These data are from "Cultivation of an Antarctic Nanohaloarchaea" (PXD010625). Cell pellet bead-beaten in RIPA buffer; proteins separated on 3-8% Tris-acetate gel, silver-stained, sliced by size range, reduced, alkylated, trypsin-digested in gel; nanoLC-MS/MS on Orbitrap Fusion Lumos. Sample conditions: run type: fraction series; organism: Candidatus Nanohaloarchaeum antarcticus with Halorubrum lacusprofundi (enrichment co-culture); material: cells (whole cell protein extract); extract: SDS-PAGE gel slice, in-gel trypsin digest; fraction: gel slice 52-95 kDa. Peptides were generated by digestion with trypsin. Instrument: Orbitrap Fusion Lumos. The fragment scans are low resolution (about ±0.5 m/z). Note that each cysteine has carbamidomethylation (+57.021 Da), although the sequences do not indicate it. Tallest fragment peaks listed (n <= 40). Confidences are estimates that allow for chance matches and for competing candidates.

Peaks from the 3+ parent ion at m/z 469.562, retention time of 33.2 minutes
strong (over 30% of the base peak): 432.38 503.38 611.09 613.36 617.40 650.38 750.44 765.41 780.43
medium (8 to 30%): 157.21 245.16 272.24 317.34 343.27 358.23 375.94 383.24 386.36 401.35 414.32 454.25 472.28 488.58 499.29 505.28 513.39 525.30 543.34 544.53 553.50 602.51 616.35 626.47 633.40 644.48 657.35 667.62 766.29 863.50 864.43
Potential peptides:
1) EAAEAAVDFADGLK (very high, 99%)
Mods: none
Formula: C61H95N15O23
Calculated mass: 1405.6725 Da
Cleavages seen: 9 of 13
Order not shown by the fragments: E1-A3, G12-K14
Ion assignments:
- y3, 317.34
- y4, 432.38
- y5, 503.38
- y6, 650.38
- y7, 765.41
- b3, 272.24
- b4, 401.35
- b5, 472.28
- b6, 543.34
- b10 2+, 488.58
- y4-H2O, 414.32
- y6-NH3, 633.40
- b5-H2O, 454.25
- b6-H2O, 525.30
- y7 2+ or b4-H2O, 383.24
- b6 M+1, 544.53
- y7 M+1, 766.29